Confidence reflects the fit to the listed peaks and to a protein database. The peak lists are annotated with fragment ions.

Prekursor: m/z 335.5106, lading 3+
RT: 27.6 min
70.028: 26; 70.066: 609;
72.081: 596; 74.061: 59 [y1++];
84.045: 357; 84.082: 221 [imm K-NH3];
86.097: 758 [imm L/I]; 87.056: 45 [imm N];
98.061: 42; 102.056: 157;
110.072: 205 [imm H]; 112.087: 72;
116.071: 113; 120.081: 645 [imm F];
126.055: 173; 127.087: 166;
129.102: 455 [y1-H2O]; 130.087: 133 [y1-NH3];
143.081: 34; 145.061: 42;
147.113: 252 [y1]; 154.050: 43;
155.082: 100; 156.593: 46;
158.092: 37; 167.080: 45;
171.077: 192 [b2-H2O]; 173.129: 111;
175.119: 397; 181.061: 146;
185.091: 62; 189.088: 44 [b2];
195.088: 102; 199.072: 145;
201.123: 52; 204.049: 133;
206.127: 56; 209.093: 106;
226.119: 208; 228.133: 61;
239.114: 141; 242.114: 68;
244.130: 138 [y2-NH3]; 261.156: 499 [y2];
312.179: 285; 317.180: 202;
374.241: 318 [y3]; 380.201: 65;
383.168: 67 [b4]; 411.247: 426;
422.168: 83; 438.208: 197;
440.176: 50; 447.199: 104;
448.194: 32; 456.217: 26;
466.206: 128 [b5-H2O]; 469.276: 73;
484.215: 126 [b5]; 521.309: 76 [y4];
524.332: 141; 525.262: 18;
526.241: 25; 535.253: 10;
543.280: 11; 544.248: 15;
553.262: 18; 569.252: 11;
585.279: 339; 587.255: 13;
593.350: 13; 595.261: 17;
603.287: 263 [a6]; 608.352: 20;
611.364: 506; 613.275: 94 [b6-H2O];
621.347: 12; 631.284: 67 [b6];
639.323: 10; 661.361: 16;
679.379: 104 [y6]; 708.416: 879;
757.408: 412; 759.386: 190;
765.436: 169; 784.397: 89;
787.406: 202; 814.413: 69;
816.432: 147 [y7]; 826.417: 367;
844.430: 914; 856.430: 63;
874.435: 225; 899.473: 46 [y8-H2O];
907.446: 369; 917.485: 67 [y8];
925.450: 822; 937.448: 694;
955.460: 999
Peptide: STHGTFLNK
Confidence: firm
Lower-ranked matches: n/a
Mods: none
Chemical formula: C44H69N13O14
Calculated monoisotopic mass: 1003.5087 Da
Precursor error: +1.3 ppm
Intensity explained: 27%
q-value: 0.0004
Source protein: Kanadaptin (SLC4A1AP, Q9BWU0)
Residues: 184-192
Precursor neutral mass: 1003.510 Da
Order not fixed by the main ion series: none

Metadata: The material is from Homo sapiens. Recorded for this sample: extract: MHC class I immunoprecipitated peptides. These peptides were analyzed without prior protease digestion. These spectra were measured on orbitrap.